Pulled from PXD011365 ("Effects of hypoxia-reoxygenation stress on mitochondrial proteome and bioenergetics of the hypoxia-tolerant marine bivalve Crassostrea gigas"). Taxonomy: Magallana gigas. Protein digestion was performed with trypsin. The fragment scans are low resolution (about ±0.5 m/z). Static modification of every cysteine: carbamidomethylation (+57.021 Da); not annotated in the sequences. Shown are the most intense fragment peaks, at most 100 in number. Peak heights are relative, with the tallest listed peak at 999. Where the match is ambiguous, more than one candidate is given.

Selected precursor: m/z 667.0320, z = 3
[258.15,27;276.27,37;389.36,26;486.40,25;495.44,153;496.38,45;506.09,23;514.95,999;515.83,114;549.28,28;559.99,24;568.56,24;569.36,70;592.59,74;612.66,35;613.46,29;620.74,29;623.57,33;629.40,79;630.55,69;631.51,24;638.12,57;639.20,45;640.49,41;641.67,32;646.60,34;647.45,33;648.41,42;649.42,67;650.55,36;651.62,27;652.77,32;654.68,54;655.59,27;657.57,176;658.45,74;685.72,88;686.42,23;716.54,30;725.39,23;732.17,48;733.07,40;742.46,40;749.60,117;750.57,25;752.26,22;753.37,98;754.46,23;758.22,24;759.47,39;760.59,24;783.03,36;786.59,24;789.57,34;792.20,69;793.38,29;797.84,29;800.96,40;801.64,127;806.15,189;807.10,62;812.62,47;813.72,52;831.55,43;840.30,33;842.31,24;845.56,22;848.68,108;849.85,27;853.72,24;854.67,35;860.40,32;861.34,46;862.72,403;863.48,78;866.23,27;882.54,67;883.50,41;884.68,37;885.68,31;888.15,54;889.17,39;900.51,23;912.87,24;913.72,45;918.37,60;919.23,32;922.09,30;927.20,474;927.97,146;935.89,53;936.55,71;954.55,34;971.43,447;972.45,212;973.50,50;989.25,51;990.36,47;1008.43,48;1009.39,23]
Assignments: y2 +EK (276.27), y3 +L (389.36), y6 +EQL (759.47), y8(2+) +LR (514.95), b8 (971.43), b12(2+) (749.60), b13(2+) +L (806.15), b14(2+) +L (862.72), b15(2+) +E (927.20), b11(2+) or y11(2+) (685.72), y6 13C (760.59), b8 13C (972.45)
Proposed sequence: RLETEINDLREQLLEK (0.99)
Modified residues: none; Bond coverage: 6 of 15; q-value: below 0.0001; Source protein: Myosin heavy chain, non-muscle (CGI_10008717, K1QXX7); Precursor neutral mass: 1998.074 Da